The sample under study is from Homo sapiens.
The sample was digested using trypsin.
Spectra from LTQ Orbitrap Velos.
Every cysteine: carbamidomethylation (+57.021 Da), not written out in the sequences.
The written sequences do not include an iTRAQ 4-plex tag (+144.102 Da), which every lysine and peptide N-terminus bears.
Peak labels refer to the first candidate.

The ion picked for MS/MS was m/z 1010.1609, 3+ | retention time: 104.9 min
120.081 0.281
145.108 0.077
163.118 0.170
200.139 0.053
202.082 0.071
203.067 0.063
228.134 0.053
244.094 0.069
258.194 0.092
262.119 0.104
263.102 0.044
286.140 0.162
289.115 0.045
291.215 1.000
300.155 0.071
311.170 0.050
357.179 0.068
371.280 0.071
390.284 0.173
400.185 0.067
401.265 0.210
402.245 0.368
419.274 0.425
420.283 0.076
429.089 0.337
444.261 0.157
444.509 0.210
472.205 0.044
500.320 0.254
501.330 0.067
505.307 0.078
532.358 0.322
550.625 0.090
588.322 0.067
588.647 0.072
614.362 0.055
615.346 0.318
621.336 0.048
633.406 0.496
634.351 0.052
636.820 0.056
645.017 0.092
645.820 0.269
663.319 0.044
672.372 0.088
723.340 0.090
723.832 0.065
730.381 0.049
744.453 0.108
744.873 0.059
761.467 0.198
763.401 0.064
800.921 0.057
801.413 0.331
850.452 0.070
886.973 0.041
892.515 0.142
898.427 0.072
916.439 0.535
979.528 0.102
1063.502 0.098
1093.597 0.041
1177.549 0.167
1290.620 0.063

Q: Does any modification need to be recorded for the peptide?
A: No, none.

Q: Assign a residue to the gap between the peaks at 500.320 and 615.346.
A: The difference is 115.026, which corresponds to aspartate (D), residue mass 115.027.

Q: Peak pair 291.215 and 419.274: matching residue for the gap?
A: Spacing 128.059 -> glutamine (Q), residue mass 128.059.

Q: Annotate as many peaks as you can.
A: {"120.08": "F immonium", "145.11": "intact tag", "200.14": "internal-NL-CO", "202.08": "internal-SN", "203.07": "internal-DS", "228.13": "internal-NL", "244.09": "internal-GDA", "258.19": "b1", "262.12": "internal-FN", "263.10": "internal-DF", "286.14": "internal-LGD", "289.12": "internal-SSN", "291.22": "y1", "300.16": "internal-DAL", "357.18": "internal-LGDA", "371.28": "b2", "400.19": "internal-NLGD", "401.27": "y2-H2O", "402.25": "y2-NH3", "419.27": "y2", "500.32": "b3", "532.36": "y3", "615.35": "b4", "633.41": "y4", "672.37": "b5", "761.47": "y5", "801.41": "b6", "892.52": "y6", "898.43": "b7-H2O", "916.44": "b7", "979.53": "y7", "1063.50": "b8", "1177.55": "b9", "1290.62": "b10"}

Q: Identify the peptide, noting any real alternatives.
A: LLEDGEDFNLGDALDSSNSMQTIQK (99%)

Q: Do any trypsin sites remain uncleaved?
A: It has none.

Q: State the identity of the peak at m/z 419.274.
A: m/z 419.274, ion y2, the last 2 residues (QK), charge 1+.

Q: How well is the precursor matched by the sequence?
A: From the calculated m/z, 1010.1602, an error of +0.7 ppm follows.

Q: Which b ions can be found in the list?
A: b1, b2, b3, b4, b5, b6, b7, b8, b9 and b10.